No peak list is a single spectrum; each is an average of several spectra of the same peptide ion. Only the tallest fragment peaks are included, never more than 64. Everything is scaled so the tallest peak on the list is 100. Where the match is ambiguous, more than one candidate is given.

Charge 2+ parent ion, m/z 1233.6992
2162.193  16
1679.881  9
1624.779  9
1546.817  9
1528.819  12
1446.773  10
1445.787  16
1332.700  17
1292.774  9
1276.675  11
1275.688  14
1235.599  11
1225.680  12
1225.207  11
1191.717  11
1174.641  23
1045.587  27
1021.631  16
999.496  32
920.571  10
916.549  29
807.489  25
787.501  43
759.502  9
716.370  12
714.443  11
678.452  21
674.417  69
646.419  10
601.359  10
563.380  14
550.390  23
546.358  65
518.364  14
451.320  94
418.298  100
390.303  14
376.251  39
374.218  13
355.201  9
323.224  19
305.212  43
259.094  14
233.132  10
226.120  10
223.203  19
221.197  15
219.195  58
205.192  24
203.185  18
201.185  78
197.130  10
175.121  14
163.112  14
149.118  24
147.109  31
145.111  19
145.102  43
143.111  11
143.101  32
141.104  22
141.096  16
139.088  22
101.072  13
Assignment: (itraq8)-LQQIEEETGLTIEQVK(itraq8)
Est. probability: 0.99
Molecular formula: C94[13C]14H184N26[15N]2O36
Share of listed intensity explained: 53%
Cleavages seen: 15 of 15
Protein match: RNA polymerase sigma factor RpoD (rpoD, P00579)
Order not shown by the fragments: none
Labelled peaks: Imm-Q = 101.072, EE internal = 259.094, whole tag = 305.212, a1+ = 390.303, b1+ = 418.298, y1+ = 451.320, a2+ = 518.364, b2+ = 546.358, y2+ = 550.390, a3+ = 646.419, b3+ = 674.417, y3+ = 678.452, a4+ = 759.502, b4+ = 787.501, y4+ = 807.489, b5+ = 916.549, y5+ = 920.571, y6+ = 1021.631, b6+ = 1045.587, b7+ = 1174.641, y8+ = 1191.717, p-NH3++ = 1225.207, b8+ = 1275.688, b8+ isotope = 1276.675, y9+ = 1292.774, b9+ = 1332.700, b10+ = 1445.787, b10+ isotope = 1446.773, b11-H2O+ = 1528.819, b11+ = 1546.817, y12+ = 1679.881

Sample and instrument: Sample from Escherichia coli. MS/MS fragmentation: HCD.